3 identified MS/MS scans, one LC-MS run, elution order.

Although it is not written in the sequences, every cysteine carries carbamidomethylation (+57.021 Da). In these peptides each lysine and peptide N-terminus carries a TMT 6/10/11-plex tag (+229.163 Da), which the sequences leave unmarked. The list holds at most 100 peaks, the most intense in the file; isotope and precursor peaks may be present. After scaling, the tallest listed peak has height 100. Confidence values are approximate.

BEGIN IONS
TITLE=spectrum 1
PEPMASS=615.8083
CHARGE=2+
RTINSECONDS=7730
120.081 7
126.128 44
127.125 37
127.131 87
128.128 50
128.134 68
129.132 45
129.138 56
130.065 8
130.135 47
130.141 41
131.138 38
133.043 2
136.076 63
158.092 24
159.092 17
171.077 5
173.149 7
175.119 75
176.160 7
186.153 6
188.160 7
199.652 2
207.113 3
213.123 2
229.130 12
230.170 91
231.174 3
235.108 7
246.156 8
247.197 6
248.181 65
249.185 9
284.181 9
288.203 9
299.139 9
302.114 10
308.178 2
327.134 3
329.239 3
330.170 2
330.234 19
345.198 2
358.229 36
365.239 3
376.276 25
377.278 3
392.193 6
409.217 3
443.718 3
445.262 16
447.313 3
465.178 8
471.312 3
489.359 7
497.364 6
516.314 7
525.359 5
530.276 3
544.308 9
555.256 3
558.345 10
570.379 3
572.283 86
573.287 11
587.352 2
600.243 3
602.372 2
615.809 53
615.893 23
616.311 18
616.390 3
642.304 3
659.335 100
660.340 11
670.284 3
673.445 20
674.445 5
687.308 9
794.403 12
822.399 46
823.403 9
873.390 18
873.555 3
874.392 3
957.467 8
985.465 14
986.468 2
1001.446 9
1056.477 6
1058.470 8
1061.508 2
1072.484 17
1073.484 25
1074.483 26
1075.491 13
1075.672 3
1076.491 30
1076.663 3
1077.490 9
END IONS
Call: QWDYYAR (99%)
What each peak is: reporter ion (126.128), reporter ion (127.125), reporter ion (127.131), reporter ion (128.128), reporter ion (128.134), reporter ion (129.132), reporter ion (129.138), reporter ion (130.135), reporter ion (130.141), reporter ion (131.138), immonium Y (136.076), y1-NH3 (158.092), immonium W (159.092), y1 (175.119), YA-CO internal (207.113), y2-NH3 (229.130), cleaved tag (230.170), cleaved tag+i (231.174), YA internal (235.108), y2 (246.156), YY-CO internal (299.139), WD internal (302.114), YY internal (327.134), a1 (330.234), b1 (358.229), y3-NH3 (392.193), y3 (409.217), WDY internal (465.178), a2 (516.314), b2 (544.308), y4-NH3 (555.256), y4 (572.283), y4+i (573.287), prec^2 (615.809), prec^2+i (616.311), b3-NH3 (642.304), b3 (659.335), b3+i (660.340), y5-NH3 (670.284), y5 (687.308), a4 (794.403), b4 (822.399), b4+i (823.403), y6 (873.390), y6+i (874.392), a5 (957.467), b5 (985.465), b5+i (986.468)

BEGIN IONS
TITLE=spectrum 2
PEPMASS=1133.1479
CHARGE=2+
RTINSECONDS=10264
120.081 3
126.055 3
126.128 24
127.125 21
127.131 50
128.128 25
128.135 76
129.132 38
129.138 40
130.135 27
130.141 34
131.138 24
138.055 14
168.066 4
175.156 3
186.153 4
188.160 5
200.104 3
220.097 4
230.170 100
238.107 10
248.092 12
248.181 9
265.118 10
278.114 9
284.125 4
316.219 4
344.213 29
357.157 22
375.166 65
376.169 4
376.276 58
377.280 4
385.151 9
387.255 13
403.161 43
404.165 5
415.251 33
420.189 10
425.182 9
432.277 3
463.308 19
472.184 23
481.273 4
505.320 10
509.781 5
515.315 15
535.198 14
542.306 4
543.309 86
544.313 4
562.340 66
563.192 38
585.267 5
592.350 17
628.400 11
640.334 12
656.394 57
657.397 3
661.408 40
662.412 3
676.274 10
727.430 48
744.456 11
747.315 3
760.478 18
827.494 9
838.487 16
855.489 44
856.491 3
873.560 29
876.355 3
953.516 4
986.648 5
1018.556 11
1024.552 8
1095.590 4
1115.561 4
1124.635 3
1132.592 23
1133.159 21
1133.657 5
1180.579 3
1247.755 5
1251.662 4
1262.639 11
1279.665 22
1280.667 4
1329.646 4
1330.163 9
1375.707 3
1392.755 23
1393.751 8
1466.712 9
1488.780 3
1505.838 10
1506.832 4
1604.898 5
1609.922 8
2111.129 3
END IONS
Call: NAQLAQYNFILVVGEK (90%)
What each peak is: immonium F (120.081), reporter ion (126.128), reporter ion (127.125), reporter ion (127.131), reporter ion (128.128), reporter ion (128.135), reporter ion (129.132), reporter ion (129.138), reporter ion (130.135), reporter ion (130.141), reporter ion (131.138), AQ internal (200.104), cleaved tag (230.170), YN internal (278.114), a1 (316.219), b1 (344.213), y1 (376.276), y1+i (377.280), a2 (387.255), b2 (415.251), YNF internal (425.182), y2 (505.320), a3 (515.315), b3 (543.309), b3+i (544.313), y3 (562.340), a4 (628.400), b4 (656.394), b4+i (657.397), y4 (661.408), y4+i (662.412), b5 (727.430), y5 (760.478), a6 (827.494), b6 (855.489), b6+i (856.491), y6 (873.560), y7 (986.648), b7 (1018.556), b8-NH3 (1115.561), prec-NH3^2 (1124.635), prec^2 (1133.159), prec^2+i (1133.657), y9 (1247.755), a9 (1251.662), b9-NH3 (1262.639), b9 (1279.665), b9+i (1280.667), b10 (1392.755), b10+i (1393.751), b11 (1505.838), b11+i (1506.832), b12 (1604.898), y12 (1609.922)

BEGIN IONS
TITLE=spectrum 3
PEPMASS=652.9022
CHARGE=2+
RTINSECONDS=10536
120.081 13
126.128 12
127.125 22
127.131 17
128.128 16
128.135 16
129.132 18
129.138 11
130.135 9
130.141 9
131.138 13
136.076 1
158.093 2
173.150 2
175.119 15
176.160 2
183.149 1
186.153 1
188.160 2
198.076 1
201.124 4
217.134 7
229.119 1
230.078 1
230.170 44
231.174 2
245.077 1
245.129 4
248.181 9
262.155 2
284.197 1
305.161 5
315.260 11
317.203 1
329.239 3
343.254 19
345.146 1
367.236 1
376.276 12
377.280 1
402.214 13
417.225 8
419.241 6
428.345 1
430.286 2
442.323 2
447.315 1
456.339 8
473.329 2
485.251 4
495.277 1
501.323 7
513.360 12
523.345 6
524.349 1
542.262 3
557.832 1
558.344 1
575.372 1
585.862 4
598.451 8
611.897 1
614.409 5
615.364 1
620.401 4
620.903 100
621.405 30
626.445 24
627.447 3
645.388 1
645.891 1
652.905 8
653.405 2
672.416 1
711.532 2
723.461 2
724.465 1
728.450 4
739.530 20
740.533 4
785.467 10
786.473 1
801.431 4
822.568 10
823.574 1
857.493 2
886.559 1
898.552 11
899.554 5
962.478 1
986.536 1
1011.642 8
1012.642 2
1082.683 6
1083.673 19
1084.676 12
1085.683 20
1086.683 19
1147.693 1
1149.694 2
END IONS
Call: LLGLLM(ox)PFR (99%)
What each peak is: immonium F (120.081), reporter ion (126.128), reporter ion (127.125), reporter ion (127.131), reporter ion (128.128), reporter ion (128.135), reporter ion (129.132), reporter ion (129.138), reporter ion (130.135), reporter ion (130.141), reporter ion (131.138), y1-NH3 (158.093), y1 (175.119), cleaved tag (230.170), cleaved tag+i (231.174), LGL internal (284.197), y2-NH3 (305.161), a1 (315.260), b1 (343.254), y3-NH3 (402.214), y3 (419.241), a2 (428.345), b2 (456.339), b3 (513.360), a4 (598.451), y5-CH4SO (615.364), prec-CH4SO^2 (620.903), prec-CH4SO^2+i (621.405), b4 (626.445), b4+i (627.447), prec^2 (652.905), prec^2+i (653.405), a5 (711.532), y6-CH4SO (728.450), b5 (739.530), b5+i (740.533), y7-CH4SO (785.467), y7-CH4SO+i (786.473), b6-CH4SO (822.568), b6-CH4SO+i (823.574), b6 (886.559), y8-CH4SO (898.552), y8-CH4SO+i (899.554)

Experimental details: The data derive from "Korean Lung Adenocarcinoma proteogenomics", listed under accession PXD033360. The sample derives from Homo sapiens. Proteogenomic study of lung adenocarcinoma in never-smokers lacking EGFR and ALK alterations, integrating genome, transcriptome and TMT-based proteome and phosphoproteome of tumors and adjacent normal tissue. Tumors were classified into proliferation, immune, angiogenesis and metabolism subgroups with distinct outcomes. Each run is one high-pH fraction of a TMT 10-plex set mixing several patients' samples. Recorded for this sample: material: lung tissue; clinical group: never-smoker lung adenocarcinoma without EGFR or ALK alteration; extract: tryptic peptides, high-pH reversed-phase fraction, global proteome; fraction: 17. The protein sample was treated with trypsin for digestion. Instrument: Q Exactive (fragmentation by HCD).